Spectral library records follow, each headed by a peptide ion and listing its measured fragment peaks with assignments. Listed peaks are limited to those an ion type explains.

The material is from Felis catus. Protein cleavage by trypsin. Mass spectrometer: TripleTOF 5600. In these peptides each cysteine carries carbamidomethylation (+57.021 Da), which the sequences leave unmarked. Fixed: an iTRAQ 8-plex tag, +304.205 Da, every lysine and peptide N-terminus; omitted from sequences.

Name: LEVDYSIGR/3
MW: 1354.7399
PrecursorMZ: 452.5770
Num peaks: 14
102.054 16 imm E
136.076 82 imm Y
158.089 38 y1-NH3
175.117 64 y1
232.141 29 y2
305.214 40 cleaved tag
366.131 16 internal DYS
390.300 31 a1
418.294 100 b1
432.256 65 y4
547.337 59 b2
595.318 83 y5
710.345 34 y6
809.420 15 y7
Probability correct: 90%

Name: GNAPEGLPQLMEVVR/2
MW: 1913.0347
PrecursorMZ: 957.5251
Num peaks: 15
175.117 42 y1
362.231 41 b1
476.281 30 b2
502.297 21 y4
519.315 32 a3
547.315 100 b3
746.433 17 y6
830.433 32 b6
943.496 34 b7
948.519 37 precursor-H2O^2+
971.540 65 y8
1253.678 37 y11-NH3
1270.682 19 y11
1367.761 86 y12
1438.771 32 y13
Probability correct: 99%

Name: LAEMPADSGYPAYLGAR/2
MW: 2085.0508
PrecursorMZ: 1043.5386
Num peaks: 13
175.117 10 y1
303.179 6 y3
390.300 13 a1
418.293 100 b1
489.336 20 b2
618.374 60 b3
749.415 26 b4
1032.550 14 b7
1036.526 6 y10-H2O
1054.541 27 y10
1337.647 22 y13
1339.652 14 b10
1468.664 13 y14
Probability correct: 99%

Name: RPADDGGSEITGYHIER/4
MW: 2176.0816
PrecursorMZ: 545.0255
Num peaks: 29
102.056 14 imm E
110.071 87 imm H
136.078 56 imm Y
137.079 15 imm Y iso1
175.120 81 y1
251.150 29 internal HI
273.131 15 internal YH-CO
301.127 21 internal YH
304.164 26 y2
305.210 15 cleaved tag
358.148 40 internal GYH
417.244 75 y3
459.197 35 internal TGYH
461.311 30 b1
530.769 48 b8^2+
537.281 23 y4-NH3
554.302 48 y4
595.286 78 b9^2+
717.344 21 y13^2+
744.427 37 b4
774.382 53 y6
859.457 100 b5
875.424 66 y7
973.496 50 b7
1042.520 27 b8-H2O
1043.506 17 b8-NH3
1060.551 17 b8
1161.579 34 a9
1189.582 15 b9
Probability correct: 99%

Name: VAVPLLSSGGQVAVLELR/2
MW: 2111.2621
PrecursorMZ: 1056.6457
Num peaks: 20
175.121 12 y1
288.200 14 y2
376.289 12 a1
404.276 90 b1
417.248 4 y3
447.319 9 a2
475.322 40 b2
546.390 19 a3
574.384 100 b3
671.438 4 b4
700.431 4 y6
784.521 5 b5
799.514 3 y7
897.621 6 b6
1041.620 11 y10
1047.630 4 precursor-H2O^2+
1128.635 4 y11
1128.692 5 b9
1328.765 4 y13
1538.892 4 y15
Probability correct: 99%